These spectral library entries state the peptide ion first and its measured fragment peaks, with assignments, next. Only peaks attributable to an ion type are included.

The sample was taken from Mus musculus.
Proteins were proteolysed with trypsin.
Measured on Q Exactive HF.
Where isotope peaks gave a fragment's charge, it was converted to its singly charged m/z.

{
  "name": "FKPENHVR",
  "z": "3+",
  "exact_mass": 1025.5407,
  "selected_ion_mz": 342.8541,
  "ions": [[110.072, 0.18, "immonium H"], [112.087, 0.03, "immonium R-NH3"], [120.081, 0.58, "immonium F"], [158.093, 0.05, "y1-NH3"], [175.119, 0.38, "y1"], [199.108, 0.28, "PE-CO internal"], [206.127, 0.02, "y3++"], [227.103, 0.18, "PE internal"], [252.109, 0.02, "NH internal"], [263.149, 0.06, "y4++"], [274.188, 0.18, "y2"], [318.665, 0.04, "y5-H2O++"], [327.670, 0.03, "y5++"], [341.146, 0.08, "PEN internal"], [411.247, 0.11, "y3"], [440.244, 0.03, "y7++"], [508.263, 0.05, "y4-NH3"], [525.290, 0.42, "y4"], [654.332, 0.41, "y5"], [734.359, 0.11, "y6-NH3"], [751.385, 1.00, "y6"]]
}
ID confidence: 99%